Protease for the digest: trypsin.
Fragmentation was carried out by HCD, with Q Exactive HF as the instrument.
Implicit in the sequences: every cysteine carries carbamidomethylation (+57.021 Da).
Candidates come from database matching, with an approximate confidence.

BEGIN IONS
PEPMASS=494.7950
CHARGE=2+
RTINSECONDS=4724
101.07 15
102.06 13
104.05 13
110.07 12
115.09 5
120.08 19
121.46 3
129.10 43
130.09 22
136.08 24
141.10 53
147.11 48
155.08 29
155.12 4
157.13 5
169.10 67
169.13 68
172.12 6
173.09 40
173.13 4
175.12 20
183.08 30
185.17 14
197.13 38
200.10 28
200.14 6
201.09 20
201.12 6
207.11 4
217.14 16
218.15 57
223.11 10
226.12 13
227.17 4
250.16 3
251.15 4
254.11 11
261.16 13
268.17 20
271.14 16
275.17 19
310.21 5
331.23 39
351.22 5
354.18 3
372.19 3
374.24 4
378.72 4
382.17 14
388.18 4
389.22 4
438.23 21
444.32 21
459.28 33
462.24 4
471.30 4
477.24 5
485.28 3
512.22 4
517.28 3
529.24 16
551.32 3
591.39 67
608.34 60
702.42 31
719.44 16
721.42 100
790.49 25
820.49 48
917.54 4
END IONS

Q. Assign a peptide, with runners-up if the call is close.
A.
1. APVLGLYGAK | confident

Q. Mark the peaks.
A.
m/z 721.42: y7+
m/z 169.13: PV-CO internal
m/z 169.10: b2+
m/z 608.34: y6+
m/z 218.15: y2+
m/z 141.10: a2+
m/z 820.49: y8+
m/z 147.11: y1+
m/z 129.10: y1-H2O+
m/z 197.13: PV internal
m/z 459.28: y9++
m/z 136.08: imm Y
m/z 130.09: y1-NH3+
m/z 438.23: y4+
m/z 268.17: b3+
m/z 275.17: y3+
m/z 200.14: y2-H2O+
m/z 201.12: y2-NH3+
m/z 310.21: PVL internal
m/z 917.54: y9+
m/z 250.16: b3-H2O+
m/z 551.32: y5+

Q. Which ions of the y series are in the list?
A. y1, y2, y3, y4, y5, y6, y7, y8 and y9.